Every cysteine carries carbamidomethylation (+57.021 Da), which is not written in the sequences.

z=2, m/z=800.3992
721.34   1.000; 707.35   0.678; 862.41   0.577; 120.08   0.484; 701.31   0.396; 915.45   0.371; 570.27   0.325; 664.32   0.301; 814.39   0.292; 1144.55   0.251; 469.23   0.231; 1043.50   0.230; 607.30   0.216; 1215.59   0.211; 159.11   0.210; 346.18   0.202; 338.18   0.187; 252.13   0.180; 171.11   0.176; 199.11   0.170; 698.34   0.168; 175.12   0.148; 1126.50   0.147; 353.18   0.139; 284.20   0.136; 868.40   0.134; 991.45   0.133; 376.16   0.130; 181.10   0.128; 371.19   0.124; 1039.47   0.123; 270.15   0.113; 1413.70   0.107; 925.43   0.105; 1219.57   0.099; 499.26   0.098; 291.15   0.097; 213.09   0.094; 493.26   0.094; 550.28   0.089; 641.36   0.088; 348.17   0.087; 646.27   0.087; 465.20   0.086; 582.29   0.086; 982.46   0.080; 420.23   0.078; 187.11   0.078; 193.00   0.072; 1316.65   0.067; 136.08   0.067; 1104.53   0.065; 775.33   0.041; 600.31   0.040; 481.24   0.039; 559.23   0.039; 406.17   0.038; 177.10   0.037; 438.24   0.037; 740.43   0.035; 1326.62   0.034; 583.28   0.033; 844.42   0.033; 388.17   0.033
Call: SVPTATQTLMTMYR - near certain
Modifications: none
Calculated mass: 1598.7796 Da
Backbone bonds with an ion: 12 of 13
Protein: TBC1 domain family member 9 (TBC1D9, Q6ZT07)
Residues: 455-468
Protein's organism: Homo sapiens
Identified fragments: 175.12 (y1), 338.18 (y2), 469.23 (y3), 570.27 (y4), 701.31 (y5), 814.39 (y6), 915.45 (y7), 1043.50 (y8), 1144.55 (y9), 1215.59 (y10), 1316.65 (y11), 1413.70 (y12), 707.35 (y12++), 187.11 (b2), 698.34 (y12-H2O++), 438.24 (b5-H2O), 159.11 (a2), 252.13 (internal PTA-H2O), 270.15 (internal PTA), 371.19 (internal PTAT), 499.26 (internal PTATQ), 600.31 (internal PTATQT), 136.08 (imm Y)

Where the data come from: Biological source: Homo sapiens. Tandem mass spectra were obtained by HCD.